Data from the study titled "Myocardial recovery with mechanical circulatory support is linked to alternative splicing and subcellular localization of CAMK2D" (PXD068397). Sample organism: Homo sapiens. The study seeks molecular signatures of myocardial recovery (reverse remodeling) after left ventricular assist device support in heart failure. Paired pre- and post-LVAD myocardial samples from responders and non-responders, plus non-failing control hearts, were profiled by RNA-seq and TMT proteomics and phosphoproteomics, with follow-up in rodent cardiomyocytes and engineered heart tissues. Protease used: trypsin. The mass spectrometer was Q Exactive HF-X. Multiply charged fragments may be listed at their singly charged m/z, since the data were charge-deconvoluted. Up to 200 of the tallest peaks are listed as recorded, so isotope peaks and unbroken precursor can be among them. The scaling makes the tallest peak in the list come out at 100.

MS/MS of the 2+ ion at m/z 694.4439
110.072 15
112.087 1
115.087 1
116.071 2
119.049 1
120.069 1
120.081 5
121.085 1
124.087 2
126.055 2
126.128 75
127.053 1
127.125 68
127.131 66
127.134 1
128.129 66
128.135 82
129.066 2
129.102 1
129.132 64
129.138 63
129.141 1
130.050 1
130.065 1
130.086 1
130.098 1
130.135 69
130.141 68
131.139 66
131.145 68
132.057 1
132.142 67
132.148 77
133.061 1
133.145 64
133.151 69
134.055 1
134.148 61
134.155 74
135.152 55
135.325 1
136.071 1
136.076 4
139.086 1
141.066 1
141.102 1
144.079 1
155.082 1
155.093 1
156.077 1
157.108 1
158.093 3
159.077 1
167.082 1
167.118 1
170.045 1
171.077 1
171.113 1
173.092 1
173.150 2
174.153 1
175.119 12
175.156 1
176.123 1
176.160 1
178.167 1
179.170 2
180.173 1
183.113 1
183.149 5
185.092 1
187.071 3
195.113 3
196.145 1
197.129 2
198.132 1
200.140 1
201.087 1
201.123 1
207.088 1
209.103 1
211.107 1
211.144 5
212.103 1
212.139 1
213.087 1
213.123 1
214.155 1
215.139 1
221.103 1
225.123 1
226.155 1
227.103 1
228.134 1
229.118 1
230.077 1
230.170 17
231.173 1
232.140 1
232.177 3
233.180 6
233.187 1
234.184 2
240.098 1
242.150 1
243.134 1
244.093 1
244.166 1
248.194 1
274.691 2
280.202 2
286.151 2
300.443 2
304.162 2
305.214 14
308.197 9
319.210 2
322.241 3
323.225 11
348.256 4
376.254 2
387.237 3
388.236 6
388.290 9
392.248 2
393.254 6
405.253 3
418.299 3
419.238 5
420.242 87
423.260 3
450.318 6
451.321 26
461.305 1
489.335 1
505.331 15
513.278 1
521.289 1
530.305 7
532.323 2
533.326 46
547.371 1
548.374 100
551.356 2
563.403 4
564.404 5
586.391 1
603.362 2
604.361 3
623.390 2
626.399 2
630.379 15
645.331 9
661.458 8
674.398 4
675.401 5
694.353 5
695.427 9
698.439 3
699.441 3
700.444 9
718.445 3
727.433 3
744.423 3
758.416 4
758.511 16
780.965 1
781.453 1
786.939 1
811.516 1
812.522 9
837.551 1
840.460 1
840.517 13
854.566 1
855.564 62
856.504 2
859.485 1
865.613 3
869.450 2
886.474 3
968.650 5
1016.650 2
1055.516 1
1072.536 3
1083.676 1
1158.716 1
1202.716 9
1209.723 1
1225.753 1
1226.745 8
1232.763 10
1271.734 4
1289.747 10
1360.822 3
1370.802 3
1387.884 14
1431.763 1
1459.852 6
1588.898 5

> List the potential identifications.
* [TMTpro]-DLPPLPK[TMTpro], almost certain

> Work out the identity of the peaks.
y1 (451.321); y2 (548.374); y3 (661.458); y4 (758.511); y5 (855.564); y6 (968.650); b1 (420.242); b2 (533.326); b3 (630.379); b4 (727.433); b5 (840.517); a1 (392.248); a2 (505.331); a4 (699.441); a5 (812.522); parent (1387.884); internal PP-28 (167.118); internal LP-28 (183.149); internal PP (195.113); internal LP (211.144); internal LPP (308.197); internal PPLP (405.253); cleaved tag (305.214); reporter ion (126.128); reporter ion (127.125); reporter ion (127.131); reporter ion (127.134); reporter ion (128.129); reporter ion (128.135); reporter ion (129.132); reporter ion (129.138); reporter ion (129.141); reporter ion (130.135); reporter ion (130.141); reporter ion (131.139); reporter ion (131.145); reporter ion (132.142); reporter ion (132.148); reporter ion (133.145); reporter ion (133.151); reporter ion (134.148); reporter ion (134.155); reporter ion (135.152)

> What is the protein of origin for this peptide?
Inter-alpha-trypsin inhibitor heavy chain H5 (ITIH5, Q86UX2), residues 288 to 294.

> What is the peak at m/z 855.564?
m/z 855.564 = y5; the last 5 residues (PPLPK), charge 1+.